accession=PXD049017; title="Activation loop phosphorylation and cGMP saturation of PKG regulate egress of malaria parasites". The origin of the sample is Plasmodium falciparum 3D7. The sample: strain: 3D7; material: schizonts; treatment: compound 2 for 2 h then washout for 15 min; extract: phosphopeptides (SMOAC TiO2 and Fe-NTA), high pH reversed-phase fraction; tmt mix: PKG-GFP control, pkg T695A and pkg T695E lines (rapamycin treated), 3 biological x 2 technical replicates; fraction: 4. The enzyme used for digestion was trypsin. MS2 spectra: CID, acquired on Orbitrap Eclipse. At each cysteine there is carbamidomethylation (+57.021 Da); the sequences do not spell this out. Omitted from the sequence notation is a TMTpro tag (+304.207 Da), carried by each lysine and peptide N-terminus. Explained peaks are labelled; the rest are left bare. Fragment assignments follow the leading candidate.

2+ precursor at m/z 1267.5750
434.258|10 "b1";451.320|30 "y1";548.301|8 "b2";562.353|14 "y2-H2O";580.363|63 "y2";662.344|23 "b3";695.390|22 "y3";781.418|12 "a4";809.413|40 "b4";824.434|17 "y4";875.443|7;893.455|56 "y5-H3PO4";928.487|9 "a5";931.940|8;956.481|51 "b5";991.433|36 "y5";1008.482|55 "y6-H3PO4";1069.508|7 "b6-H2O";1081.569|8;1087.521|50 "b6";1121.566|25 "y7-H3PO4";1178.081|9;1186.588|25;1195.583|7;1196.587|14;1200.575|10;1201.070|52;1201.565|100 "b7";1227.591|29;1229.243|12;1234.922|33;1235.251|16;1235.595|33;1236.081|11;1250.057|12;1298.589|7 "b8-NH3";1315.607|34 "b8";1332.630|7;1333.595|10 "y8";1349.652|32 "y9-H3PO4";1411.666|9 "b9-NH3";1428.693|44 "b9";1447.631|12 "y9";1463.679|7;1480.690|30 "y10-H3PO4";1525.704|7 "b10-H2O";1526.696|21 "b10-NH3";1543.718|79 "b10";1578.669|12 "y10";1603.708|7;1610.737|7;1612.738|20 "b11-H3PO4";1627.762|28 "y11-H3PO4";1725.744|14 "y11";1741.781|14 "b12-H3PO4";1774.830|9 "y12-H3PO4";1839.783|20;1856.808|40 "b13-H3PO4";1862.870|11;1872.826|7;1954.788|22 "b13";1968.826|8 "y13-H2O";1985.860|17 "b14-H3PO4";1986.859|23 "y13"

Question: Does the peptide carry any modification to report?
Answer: Yes, namely phosphorylation on S11.

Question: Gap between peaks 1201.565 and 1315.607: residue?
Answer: Observed difference: 114.042. Matching residue: asparagine (N). Residue mass: 114.043.

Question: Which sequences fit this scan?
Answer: {"ENNFFMNNLDS[+79.9663]EDEK": "99%"}

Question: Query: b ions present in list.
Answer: b1, b2, b3, b4, b5, b6, b7, b8, b9, b10 and b13.